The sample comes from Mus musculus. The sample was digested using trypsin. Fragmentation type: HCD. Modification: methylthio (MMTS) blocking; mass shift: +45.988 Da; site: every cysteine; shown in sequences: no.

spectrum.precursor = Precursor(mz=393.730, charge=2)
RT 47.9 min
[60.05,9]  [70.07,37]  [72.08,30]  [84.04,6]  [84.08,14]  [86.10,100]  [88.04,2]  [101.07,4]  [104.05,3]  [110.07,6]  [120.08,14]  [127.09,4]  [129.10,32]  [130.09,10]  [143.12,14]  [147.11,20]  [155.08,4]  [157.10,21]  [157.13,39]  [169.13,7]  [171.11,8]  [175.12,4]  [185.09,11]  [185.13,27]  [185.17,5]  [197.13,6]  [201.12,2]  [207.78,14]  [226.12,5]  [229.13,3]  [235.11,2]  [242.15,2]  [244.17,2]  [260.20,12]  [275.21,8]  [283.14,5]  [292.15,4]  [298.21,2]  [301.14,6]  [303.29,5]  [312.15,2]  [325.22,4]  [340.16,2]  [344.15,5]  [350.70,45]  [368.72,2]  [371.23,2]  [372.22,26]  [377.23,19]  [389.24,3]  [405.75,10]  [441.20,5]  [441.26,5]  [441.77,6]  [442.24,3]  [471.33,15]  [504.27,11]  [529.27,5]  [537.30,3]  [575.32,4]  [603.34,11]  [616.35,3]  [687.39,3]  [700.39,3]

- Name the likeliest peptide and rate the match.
  VAMIPQK
Chance of being right: 0.90
Runners-up: -

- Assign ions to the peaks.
  70.07 Imm-P | 72.08 Imm-V | 84.04 Imm-Q-NH3 | 84.08 Imm-K-NH3 | 86.10 Imm-L/I | 101.07 Imm-Q | 104.05 Imm-M | 129.10 y1-H2O+ | 130.09 y1-NH3+ | 143.12 a2+ | 147.11 y1+ | 171.11 b2+ | 372.22 y3+ | 616.35 y5+ | 687.39 y6+

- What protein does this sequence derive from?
  Protein lin-9 homolog (Lin9, Q8C735), residues 83 to 89.

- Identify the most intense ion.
  m/z 86.10 represents Imm-L/I, namely the immonium ion of leucine or isoleucine.